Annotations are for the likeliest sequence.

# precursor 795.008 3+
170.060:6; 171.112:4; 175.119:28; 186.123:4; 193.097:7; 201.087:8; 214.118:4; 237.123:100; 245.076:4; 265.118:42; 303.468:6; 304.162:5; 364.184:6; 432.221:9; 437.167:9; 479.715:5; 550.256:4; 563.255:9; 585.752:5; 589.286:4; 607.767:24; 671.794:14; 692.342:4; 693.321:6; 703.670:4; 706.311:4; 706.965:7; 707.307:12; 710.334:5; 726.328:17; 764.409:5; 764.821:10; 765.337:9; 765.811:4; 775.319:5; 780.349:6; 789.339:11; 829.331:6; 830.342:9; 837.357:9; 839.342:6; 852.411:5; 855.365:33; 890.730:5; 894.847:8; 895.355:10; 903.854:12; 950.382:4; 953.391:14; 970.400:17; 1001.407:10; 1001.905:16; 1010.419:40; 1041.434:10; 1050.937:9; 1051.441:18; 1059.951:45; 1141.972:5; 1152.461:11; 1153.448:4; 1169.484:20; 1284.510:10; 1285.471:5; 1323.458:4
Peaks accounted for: 175.119 -> y1; 304.162 -> y2; 432.221 -> y3; 563.255 -> y4; 726.328 -> y5; 855.365 -> y6; 970.400 -> y7; 1041.434 -> y8; 1169.484 -> y9; 1284.510 -> y10; 839.342 -> y13^2+; 903.854 -> y14^2+; 953.391 -> y15^2+; 1010.419 -> y16^2+; 1059.951 -> y17^2+; 706.965 -> y17^3+; 265.118 -> b2; 364.184 -> b3; 837.357 -> y6-18; 1152.461 -> y9-17; 830.342 -> y13-18^2+; 894.847 -> y14-18^2+; 895.355 -> y14-17^2+; 1001.407 -> y16-18^2+; 1001.905 -> y16-17^2+; 1050.937 -> y17-18^2+; 1051.441 -> y17-17^2+; 237.123 -> a2; 789.339 -> precursor-17^3+; 186.123 -> int VN-28; 214.118 -> int VN; 245.076 -> int DE
Peptide matches:
- TYVNVEEILDQADEYMQER + a calcium ion in place of two protons (+37.947 Da) (site open): 90%
Taxon: Bacillus atrophaeus
Observed mass: 2382.002 Da

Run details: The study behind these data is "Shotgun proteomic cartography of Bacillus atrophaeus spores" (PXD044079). The sample originates from Bacillus atrophaeus ATCC 9372. The sample: strain: ATCC 9372; material: spores; extract: SDS-PAGE single band, trypsin digest. Digestion: trypsin. Instrument: Q Exactive HF.